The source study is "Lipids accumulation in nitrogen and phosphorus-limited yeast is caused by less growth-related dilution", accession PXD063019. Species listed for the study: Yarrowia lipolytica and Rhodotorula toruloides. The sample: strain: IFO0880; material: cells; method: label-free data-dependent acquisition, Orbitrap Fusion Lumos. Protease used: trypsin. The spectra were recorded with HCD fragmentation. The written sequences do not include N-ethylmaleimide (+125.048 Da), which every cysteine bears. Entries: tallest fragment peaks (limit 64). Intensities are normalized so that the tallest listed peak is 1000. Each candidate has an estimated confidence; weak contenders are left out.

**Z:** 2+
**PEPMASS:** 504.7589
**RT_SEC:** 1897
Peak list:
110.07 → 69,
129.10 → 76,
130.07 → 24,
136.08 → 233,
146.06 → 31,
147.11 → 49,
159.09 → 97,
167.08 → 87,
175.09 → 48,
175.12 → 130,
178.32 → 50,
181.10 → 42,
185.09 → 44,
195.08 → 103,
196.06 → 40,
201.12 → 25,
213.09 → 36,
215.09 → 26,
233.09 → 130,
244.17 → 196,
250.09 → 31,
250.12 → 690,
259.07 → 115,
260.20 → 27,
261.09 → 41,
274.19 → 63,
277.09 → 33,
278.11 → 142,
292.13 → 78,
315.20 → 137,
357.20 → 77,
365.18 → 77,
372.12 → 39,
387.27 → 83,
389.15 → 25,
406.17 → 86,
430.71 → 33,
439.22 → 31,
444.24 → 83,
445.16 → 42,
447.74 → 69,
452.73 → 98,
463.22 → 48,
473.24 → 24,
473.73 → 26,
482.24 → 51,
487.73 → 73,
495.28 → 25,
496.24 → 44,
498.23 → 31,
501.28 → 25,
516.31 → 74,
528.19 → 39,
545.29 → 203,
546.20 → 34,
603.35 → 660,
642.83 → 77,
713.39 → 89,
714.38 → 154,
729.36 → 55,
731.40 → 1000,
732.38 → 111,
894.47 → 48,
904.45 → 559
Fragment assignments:
- y1 +R, 175.12
- y2 +V, 274.19
- y3 +L, 387.27
- y4 +E, 516.31
- y5 +S, 603.35
- y6 +Q, 731.40
- y7 +Y, 894.47
- y7++, 447.74
- b2 +NY, 278.11
- b3 +Q, 406.17
- y6-H2O, 713.39
- y6-NH3, 714.38
- y6-H2O++, 357.20
- y7-NH3++, 439.22
- b2-NH3, 261.09
- b3-NH3, 389.15
- a2, 250.12
- precursor-NH3++, 496.24
- int. YQ, 292.13
- imm Y, 136.08
Match: NYQSELVR
Conf.: 0.99
Lower-ranked matches: nothing close
Mods: none
Theoretical neutral mass: 1007.5036 Da
Explained intensity: 54%
Bonds covered: 7 of 7
From protein: chitin synthase (FGENESH: predicted gene_1.126, A0A0K3C723)
Position in protein: 449-456
Specificity: one end was not made by the enzyme
Order not shown by the fragments: none